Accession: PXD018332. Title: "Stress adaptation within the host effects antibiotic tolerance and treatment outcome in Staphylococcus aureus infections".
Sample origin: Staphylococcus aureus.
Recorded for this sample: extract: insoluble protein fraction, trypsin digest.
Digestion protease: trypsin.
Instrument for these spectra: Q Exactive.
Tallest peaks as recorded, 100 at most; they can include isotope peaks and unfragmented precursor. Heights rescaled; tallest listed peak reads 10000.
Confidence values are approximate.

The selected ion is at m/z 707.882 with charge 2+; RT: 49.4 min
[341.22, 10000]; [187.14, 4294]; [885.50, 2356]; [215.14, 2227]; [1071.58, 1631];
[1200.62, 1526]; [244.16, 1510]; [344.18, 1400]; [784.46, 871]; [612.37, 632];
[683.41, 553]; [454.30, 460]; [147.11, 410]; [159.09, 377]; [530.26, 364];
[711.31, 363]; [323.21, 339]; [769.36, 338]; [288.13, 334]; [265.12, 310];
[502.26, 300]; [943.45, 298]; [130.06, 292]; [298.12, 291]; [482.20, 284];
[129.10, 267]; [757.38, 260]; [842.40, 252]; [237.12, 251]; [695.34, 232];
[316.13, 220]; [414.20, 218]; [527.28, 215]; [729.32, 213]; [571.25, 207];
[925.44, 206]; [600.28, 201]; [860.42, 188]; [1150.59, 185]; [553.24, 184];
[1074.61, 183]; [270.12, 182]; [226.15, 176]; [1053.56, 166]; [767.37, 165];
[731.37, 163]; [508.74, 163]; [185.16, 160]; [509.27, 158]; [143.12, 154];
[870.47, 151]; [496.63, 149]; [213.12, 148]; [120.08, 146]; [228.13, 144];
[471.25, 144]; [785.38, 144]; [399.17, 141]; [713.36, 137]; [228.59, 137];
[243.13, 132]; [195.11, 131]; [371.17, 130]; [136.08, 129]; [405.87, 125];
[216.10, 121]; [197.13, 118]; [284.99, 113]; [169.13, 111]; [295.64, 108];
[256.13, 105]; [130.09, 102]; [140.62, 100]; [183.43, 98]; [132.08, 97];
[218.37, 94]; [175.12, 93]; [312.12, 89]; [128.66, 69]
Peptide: TLEWTTASAIPPK
P(correct): 0.99
PTMs: none; Molecular formula: C65H103N15O20; Cleavages seen: 10 of 12; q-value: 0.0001; Protein: Probable quinol oxidase subunit 1 (qoxB, Q99V37); Taxon: Staphylococcus aureus; Measured neutral mass: 1413.749 Da
Identified fragments: 129.10: y1-H2O, 130.09: y1-NH3, 147.11: y1, 159.09: immonium W, 187.14: a2, 195.11: PP internal, 197.13: b2-H2O, 215.14: b2, 226.15: y2-H2O, 243.13: LE internal, 244.16: y2, 270.12: WT-H2O internal, 288.13: WT internal, 298.12: EW-H2O internal, 316.13: EW internal, 323.21: y3-H2O, 341.22: y3, 344.18: b3, 454.30: y4, 502.26: a4, 530.26: b4, 612.37: y6, 683.41: y7, 784.46: y8, 785.38: b7-H2O, 885.50: y9, 943.45: b9-H2O, 1053.56: y10-H2O, 1071.58: y10, 1200.62: y11